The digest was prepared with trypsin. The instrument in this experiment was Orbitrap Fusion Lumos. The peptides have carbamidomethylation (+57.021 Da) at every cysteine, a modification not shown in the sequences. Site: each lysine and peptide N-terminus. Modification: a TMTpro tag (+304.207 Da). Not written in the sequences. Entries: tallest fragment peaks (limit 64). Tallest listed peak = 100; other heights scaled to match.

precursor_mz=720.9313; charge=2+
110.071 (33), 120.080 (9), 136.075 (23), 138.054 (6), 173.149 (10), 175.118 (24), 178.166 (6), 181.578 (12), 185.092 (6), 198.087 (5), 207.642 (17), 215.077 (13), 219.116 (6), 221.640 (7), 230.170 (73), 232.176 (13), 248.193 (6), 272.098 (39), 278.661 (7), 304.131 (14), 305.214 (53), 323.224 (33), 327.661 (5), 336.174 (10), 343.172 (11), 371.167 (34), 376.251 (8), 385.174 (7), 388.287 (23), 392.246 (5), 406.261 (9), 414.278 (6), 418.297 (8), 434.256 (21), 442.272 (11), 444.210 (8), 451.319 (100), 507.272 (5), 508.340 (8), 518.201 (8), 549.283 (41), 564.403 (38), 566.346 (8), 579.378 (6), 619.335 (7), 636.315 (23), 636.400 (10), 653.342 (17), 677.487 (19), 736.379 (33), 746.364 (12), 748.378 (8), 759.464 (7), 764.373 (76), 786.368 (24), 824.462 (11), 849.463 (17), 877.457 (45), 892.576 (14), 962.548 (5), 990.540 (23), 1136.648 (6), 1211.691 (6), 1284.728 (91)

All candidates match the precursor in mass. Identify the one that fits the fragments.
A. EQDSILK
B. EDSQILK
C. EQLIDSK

B - EDSQILK.

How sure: secure, 99%
Assignments:
305.214  tag ion
406.261  a1
434.256  b1
444.210  internal DSQI
451.319  y1
549.283  b2
564.403  y2
636.315  b3
677.487  y3
736.379  a4
746.364  b4-H2O
764.373  b4
849.463  a5
877.457  b5
892.576  y5
962.548  a6
990.540  b6